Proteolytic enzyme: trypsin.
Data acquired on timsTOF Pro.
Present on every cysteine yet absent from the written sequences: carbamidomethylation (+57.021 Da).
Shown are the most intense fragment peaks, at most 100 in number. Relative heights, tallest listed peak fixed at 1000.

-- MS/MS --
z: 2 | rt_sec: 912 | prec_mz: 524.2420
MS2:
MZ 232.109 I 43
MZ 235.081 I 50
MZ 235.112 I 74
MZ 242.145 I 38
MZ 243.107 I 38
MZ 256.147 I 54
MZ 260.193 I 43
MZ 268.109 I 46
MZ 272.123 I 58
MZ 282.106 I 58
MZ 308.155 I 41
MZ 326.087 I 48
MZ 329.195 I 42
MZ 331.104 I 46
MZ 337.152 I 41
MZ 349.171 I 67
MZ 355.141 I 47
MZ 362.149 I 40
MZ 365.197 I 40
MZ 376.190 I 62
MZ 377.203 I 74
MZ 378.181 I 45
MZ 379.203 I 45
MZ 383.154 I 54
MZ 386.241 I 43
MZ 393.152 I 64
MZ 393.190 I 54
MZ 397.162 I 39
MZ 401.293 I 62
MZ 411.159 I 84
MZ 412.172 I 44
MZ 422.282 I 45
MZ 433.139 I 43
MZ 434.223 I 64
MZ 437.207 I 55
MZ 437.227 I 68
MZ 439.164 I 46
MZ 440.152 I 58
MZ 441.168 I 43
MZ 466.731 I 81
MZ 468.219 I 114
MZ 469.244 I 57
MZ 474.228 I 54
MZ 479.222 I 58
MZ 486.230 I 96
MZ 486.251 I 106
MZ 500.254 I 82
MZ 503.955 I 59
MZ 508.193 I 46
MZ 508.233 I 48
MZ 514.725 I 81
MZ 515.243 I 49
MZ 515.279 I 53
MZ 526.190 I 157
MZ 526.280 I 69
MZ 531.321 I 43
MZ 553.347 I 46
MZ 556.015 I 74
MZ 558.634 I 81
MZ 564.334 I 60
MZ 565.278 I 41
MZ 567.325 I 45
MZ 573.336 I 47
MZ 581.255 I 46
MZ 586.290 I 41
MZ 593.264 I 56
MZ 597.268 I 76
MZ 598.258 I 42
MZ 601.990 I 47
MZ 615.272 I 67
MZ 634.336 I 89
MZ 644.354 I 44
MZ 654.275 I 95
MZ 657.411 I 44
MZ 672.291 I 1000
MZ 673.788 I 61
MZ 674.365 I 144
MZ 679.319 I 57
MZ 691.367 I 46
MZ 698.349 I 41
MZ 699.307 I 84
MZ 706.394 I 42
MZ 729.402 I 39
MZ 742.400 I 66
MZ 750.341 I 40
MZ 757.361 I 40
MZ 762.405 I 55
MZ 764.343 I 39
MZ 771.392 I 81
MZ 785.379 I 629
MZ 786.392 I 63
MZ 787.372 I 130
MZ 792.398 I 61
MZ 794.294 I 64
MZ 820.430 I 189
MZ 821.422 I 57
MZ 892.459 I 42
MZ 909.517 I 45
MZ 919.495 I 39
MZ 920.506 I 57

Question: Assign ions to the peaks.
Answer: a2 235.112, y3 349.171, b3 376.190, y7^2 393.190, internal GEHS 411.159, y8^2 466.731, y4-18 468.219, y4 486.230, prec-18^2 515.243, y5-18 597.268, y5 615.272, y6-18 654.275, y6 672.291, b6 699.307, y7 785.379

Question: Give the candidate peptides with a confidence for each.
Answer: DFIGEHSDK
Confidence in the match: very high, 99%

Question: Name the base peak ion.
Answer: It is y6 at m/z 672.291: the last 6 residues (GEHSDK), charge 1+.

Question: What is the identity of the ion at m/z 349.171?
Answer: Ion y3 is the peak at m/z 349.171: the last 3 residues (SDK), charge 1+.

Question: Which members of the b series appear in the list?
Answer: b3 and b6.